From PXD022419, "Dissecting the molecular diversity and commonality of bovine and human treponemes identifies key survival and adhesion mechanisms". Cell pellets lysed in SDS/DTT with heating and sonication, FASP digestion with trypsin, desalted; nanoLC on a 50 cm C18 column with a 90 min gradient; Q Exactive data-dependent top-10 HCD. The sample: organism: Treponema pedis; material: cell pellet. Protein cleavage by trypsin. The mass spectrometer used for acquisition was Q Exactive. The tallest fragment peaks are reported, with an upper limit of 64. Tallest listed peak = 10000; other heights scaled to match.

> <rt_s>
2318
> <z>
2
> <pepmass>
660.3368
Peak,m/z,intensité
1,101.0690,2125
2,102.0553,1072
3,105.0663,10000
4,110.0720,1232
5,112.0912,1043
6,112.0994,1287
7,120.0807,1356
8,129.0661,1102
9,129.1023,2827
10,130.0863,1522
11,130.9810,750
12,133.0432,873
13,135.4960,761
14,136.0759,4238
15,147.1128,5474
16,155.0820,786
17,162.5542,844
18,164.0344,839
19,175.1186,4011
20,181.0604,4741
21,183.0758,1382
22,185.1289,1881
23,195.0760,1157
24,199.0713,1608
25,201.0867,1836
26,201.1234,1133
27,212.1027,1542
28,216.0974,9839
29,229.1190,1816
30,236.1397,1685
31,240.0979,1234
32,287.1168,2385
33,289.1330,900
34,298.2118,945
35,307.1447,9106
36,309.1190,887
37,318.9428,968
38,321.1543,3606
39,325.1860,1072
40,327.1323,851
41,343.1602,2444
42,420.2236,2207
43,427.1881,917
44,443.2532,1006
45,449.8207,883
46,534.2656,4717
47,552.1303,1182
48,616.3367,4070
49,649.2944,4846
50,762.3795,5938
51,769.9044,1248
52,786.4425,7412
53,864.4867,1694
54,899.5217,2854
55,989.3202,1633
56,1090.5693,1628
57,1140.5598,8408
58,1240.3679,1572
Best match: SQQTLIDNLC[Carbamidomethyl]K
Estimated confidence: 99%
Calculated monoisotopic mass: 1318.6551 Da
Precursor mass error: +3.0 ppm
Share of listed intensity explained: 37%
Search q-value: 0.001
Fragment annotation:
m/z 147.1128: y1 +K
m/z 307.1447: y2 +C[Carbamidomethyl]
m/z 420.2236: y3 +L
m/z 534.2656: y4 +N
m/z 649.2944: y5 +D
m/z 762.3795: y6 +I
m/z 216.0974: b2 +SQ
m/z 129.1023: y1-H2O
m/z 130.0863: y1-NH3
m/z 289.1330: y2-H2O
m/z 199.0713: b2-NH3
m/z 327.1323: b3-NH3
m/z 427.1881: b4-H2O
m/z 343.1602: int(IDN)
m/z 133.0432: Imm-C(cam)